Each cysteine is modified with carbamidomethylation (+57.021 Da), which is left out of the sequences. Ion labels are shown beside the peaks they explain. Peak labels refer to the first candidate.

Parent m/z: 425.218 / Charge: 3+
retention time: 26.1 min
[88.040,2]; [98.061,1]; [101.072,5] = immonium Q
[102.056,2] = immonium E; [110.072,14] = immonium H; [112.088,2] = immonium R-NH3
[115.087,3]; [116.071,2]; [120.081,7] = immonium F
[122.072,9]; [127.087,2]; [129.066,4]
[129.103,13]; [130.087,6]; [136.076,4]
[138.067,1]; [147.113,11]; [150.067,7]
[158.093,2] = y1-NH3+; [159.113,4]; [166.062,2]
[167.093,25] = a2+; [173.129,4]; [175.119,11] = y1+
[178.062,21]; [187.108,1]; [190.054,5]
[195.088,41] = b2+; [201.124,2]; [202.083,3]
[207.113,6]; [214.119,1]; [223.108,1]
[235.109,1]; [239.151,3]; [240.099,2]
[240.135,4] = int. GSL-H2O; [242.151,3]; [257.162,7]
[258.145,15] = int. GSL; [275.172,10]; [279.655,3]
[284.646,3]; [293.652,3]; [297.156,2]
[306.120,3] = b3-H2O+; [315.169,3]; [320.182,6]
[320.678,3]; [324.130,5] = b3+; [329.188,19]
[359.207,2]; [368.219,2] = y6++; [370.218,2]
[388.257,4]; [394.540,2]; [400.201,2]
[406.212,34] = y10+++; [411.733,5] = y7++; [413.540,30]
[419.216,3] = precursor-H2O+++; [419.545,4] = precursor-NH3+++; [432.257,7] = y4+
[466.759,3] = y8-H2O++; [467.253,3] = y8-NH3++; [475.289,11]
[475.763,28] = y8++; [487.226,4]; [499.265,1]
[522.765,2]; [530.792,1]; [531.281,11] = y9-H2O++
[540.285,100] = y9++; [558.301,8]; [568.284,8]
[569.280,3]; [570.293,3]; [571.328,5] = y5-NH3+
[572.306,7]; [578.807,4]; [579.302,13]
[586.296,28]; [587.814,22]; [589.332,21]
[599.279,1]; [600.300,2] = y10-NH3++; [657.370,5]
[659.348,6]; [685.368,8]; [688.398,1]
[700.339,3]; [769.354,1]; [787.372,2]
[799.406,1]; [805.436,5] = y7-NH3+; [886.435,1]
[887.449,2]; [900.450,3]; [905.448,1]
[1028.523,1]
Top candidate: GHEQSFRGSLR, 99%
Chemical formula: C53H84N20O17; Explained intensity: 47%; Bond coverage: 7 of 10; Observed mass: 1272.632 Da; Order taken from the database: F6-R7, G8-L10

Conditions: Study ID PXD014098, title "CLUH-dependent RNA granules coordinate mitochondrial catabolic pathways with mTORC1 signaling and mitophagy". Species sampled: Mus musculus. Sample details: material: primary hepatocytes; genotype: liver-specific Cluh knockout. Proteins were proteolysed with trypsin. Acquisition details: instrument Q Exactive, fragmentation HCD.